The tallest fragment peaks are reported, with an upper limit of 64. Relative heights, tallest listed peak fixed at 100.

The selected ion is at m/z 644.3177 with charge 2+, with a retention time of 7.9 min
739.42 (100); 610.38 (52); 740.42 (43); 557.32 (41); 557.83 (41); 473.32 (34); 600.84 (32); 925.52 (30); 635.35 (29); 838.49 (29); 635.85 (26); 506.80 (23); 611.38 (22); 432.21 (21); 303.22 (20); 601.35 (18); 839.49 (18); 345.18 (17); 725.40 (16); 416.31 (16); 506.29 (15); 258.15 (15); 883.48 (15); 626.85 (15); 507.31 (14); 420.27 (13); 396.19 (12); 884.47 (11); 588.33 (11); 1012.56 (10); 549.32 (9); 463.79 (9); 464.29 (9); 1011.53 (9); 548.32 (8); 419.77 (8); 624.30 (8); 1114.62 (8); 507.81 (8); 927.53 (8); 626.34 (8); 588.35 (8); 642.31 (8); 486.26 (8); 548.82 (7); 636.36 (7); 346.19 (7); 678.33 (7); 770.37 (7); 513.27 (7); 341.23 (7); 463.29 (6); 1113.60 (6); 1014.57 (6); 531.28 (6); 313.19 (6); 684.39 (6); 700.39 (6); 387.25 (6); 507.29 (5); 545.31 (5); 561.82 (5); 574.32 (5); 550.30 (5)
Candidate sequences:
  SSTSSVEHGLGAR - 0.99
Mods: none; Monoisotopic mass: 1286.6215 Da; Precursor mass error: -0.5 ppm; Matched intensity: 61%; Backbone bonds with an ion: 9 of 12; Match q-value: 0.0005; Protein match: Vacuolar transporter chaperone complex subunit 2 (VTC2, P43585); Residues: 260-272; Species: Saccharomyces cerevisiae; Measured neutral mass: 1286.621 Da; Peptide ends: one end was not made by the enzyme
Labelled peaks:
739.42 (100) y7; 610.38 (52) y6; 740.42 (43) y7 iso1; 557.32 (41) y11^2 or b12^2; 557.83 (41) none; 473.32 (34) y5; 600.84 (32) y12^2; 925.52 (30) y9; 635.35 (29) p-H2O^2; 838.49 (29) y8; 635.85 (26) none; 506.80 (23) y10^2; 611.38 (22) y6 iso1; 432.21 (21) b5-H2O; 303.22 (20) y3; 601.35 (18) none; 839.49 (18) y8 iso1; 345.18 (17) b4-H2O; 725.40 (16) none; 416.31 (16) y4; 506.29 (15) none; 258.15 (15) b3-H2O; 883.48 (15) none; 626.85 (15) none; 507.31 (14) none; 420.27 (13) none; 396.19 (12) none; 884.47 (11) none; 588.33 (11) none; 1012.56 (10) y10; 549.32 (9) b6; 463.79 (9) none; 464.29 (9) none; 1011.53 (9) none; 548.32 (8) y11-H2O^2 or b12-H2O^2; 419.77 (8) y8^2; 624.30 (8) none; 1114.62 (8) none; 507.81 (8) none; 927.53 (8) none; 626.34 (8) none; 588.35 (8) none; 642.31 (8) none; 486.26 (8) none; 548.82 (7) none; 636.36 (7) none; 346.19 (7) none; 678.33 (7) b7; 770.37 (7) none; 513.27 (7) none; 341.23 (7) none; 463.29 (6) y9^2; 1113.60 (6) none; 1014.57 (6) a11; 531.28 (6) b6-H2O; 313.19 (6) none; 684.39 (6) none; 700.39 (6) none; 387.25 (6) none; 507.29 (5) none; 545.31 (5) none; 561.82 (5) none; 574.32 (5) none; 550.30 (5) none

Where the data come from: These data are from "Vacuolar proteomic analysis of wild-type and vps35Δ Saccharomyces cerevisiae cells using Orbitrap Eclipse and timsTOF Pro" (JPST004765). Sample origin: Saccharomyces cerevisiae. Label-free proteomics of vacuoles isolated from wild-type and vps35Δ (retromer-deficient) Saccharomyces cerevisiae BY4741 cells harvested at stationary phase. The aim is to identify retromer cargoes that accumulate on vacuoles when retromer fails and that promote vacuolar membrane curvature linked to lipid droplet degradation. Sample conditions: strain: BY4741; material: isolated vacuoles; genotype: vps35 deletion; time: stationary phase. The protease used was trypsin. Expect fragment mass errors of up to 0.5 m/z.